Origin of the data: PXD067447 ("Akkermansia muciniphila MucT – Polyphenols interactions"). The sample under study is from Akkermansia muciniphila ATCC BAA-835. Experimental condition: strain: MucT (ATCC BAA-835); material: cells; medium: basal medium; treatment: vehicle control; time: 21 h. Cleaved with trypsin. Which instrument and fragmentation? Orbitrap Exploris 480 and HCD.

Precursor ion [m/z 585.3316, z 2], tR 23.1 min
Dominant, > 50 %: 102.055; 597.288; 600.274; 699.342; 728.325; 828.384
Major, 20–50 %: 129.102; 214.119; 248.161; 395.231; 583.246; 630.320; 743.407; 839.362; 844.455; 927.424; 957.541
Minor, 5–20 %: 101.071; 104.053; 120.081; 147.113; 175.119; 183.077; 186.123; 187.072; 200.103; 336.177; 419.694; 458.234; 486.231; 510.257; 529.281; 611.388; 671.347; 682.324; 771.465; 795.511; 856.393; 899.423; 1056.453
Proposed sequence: ADSTALHLLTK
Match confidence: highly likely, 90%
PTMs: none
Chemical formula: C51H88N14O17
Precursor mass error: +3.0 ppm
Matched intensity: 10%
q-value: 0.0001
Protein: site-specific DNA-methyltransferase (adenine-specific) (Amuc_1915, B2UNL2)
Position in protein: 746-756
Taxon: Akkermansia muciniphila
Residues the ladder does not order: A1-D2, S3-T4, A5-L6, H7-L9
Assignments: 129.102 y(1)-H2O, 147.113 y(1), 187.072 b(2), 248.161 y(2), 611.388 y(5), 795.511 y(7)
Probable second peptide in the scan: KGQGDNVEAQMSDFTK/3 at m/z 585.61, with 186.123 b(2), 395.231 y(3), 486.231 b(5), 510.257 y(4), 597.288 y(5), 600.274 b(6), 699.342 b(7), 728.325 y(6), 828.384 b(8), 856.393 y(7), 899.423 b(9), 927.424 y(8)